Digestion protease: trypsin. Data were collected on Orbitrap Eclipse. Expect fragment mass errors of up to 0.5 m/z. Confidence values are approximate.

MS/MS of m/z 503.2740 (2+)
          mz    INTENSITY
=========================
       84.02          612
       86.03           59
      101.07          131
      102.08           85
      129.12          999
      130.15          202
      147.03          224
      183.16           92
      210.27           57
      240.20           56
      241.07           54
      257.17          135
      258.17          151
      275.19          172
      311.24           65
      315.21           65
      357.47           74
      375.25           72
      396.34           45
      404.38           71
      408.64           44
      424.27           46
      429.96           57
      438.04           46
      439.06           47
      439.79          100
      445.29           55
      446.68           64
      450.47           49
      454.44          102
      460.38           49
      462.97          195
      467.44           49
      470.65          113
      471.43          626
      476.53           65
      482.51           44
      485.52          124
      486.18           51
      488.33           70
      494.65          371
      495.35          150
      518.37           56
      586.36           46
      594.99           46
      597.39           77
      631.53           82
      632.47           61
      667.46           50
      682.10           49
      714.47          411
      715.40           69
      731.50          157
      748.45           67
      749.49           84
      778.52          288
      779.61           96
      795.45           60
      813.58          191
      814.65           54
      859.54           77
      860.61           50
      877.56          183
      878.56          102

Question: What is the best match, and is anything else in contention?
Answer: KVM(ox)LNEQK
Certainty: 0.99

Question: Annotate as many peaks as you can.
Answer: 101.07 a1; 129.12 y1-H2O; 147.03 y1; 210.27 b2-H2O; 257.17 y2-H2O; 258.17 y2-NH3; 275.19 y2; 375.25 b3; 404.38 y3; 460.38 a4; 471.43 b4-NH3; 488.33 b4; 494.65 parent-H2O++; 518.37 y4; 631.53 y5; 714.47 b6-NH3; 715.40 b6-NH3 isotope; 731.50 b6; 778.52 y6; 779.61 y6 isotope; 877.56 y7; 878.56 y7 isotope